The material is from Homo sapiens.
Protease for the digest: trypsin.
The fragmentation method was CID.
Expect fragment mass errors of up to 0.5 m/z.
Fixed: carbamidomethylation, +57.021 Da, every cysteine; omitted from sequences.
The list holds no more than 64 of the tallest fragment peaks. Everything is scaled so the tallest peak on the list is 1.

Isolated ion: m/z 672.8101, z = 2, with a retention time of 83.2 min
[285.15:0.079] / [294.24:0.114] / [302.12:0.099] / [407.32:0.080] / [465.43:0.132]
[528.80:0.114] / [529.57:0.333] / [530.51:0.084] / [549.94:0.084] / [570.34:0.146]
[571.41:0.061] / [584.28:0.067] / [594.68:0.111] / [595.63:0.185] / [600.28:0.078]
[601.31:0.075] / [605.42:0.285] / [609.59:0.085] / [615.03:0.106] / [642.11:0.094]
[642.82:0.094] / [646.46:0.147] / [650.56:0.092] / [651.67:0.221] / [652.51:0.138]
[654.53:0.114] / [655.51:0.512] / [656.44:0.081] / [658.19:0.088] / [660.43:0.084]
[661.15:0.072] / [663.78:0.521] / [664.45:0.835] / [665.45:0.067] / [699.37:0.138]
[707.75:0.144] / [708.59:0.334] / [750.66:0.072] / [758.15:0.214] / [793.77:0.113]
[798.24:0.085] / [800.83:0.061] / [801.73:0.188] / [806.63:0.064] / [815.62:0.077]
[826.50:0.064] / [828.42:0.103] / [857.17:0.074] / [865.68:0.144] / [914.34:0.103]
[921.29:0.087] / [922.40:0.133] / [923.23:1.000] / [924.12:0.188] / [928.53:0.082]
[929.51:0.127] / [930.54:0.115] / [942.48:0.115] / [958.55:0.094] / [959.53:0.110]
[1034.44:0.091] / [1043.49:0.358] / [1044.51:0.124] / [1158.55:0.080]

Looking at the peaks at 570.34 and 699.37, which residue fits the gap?
The separation is 129.03, consistent with glutamate (E) at residue mass 129.04.

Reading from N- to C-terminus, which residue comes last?
Lysine [K].

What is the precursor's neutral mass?
The expression (m/z − 1.00728) × 2 evaluates to 1343.606 Da.

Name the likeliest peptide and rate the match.
#1 WDTNEEYLFK, probability 0.99

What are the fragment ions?
parent-H2O^2 at 663.78; y8 at 1043.49; y4 at 570.34; y5 at 699.37; y8+i at 1044.51; y7 at 942.48; y2 at 294.24; y6 at 828.42; b2 at 302.12; b8-NH3 at 1034.44; b7-NH3 at 921.29; y3 at 407.32; y9 at 1158.55; b2-NH3 at 285.15; y4+i at 571.41

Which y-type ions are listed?
y2, y3, y4, y5, y6, y7, y8 and y9.

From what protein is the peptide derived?
Collectrin (CLTRN, Q9HBJ8), residues 42 to 51.

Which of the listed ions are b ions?
b2.

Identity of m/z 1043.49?
m/z 1043.49 represents y8, namely the last 8 residues (TNEEYLFK), charge 1+.